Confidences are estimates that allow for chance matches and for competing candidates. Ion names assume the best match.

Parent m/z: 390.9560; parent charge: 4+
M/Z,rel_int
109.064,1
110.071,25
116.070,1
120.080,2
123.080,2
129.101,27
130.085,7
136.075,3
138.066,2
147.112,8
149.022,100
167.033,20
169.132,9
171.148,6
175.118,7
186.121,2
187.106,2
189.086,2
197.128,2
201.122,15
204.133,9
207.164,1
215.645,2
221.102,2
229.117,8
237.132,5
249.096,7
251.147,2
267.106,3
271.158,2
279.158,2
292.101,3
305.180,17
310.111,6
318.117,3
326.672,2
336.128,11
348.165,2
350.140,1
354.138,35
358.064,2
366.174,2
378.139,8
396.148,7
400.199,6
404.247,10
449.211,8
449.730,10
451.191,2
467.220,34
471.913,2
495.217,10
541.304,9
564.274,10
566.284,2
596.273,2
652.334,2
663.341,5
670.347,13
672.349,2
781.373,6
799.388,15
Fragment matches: {"y1+ +K": 147.112, "y2+ +G": 204.133, "y3+ +T": 305.180, "y4+ +V": 404.247, "y5+ +H": 541.304, "y5++": 271.158, "y6+ +E": 670.347, "y7+ +E": 799.388, "y7++": 400.199, "y8++ +V": 449.730, "b3+ +DTH": 354.138, "b4+ +I": 467.220, "b5+ +P": 564.274, "b6+ +V": 663.341, "y1-H2O+": 129.101, "y1-NH3+": 130.085, "y2-H2O+": 186.121, "y2-NH3+": 187.106, "y6-H2O+": 652.334, "y6-H2O++": 326.672, "y7-H2O+": 781.373, "b3-H2O+": 336.128, "b4-H2O+": 449.211, "a2+": 189.086, "int. PV-CO": 169.132, "int. PV": 197.128, "int. VT": 201.122, "int. VE": 229.117, "int. HV": 237.132, "int. EH-H2O": 249.096, "int. HI": 251.147, "int. EH": 267.106, "int. EHV-H2O": 348.165, "int. EHV": 366.174, "int. EEH-H2O": 378.139, "int. EEH": 396.148, "int. VEEH": 495.217, "H immonium": 110.071}
Proposed sequence: DTHIPVVEEHVTGK
Reliability: 0.99
Modifications: none | Elemental formula: C68H109N19O23 | Bond coverage: 11 of 13 | Precursor neutral mass: 1559.795 Da | Order not fixed by the main ion series: D1-H3

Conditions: The study's record names Macaca mulatta and Rattus norvegicus. The sample: material: dorsolateral prefrontal cortex; time: 15.5 years of age; age group: young; extract: heat-stable fraction, TiO2 phosphopeptide enrichment. The protein sample was treated with trypsin for digestion. These spectra were measured on Q Exactive.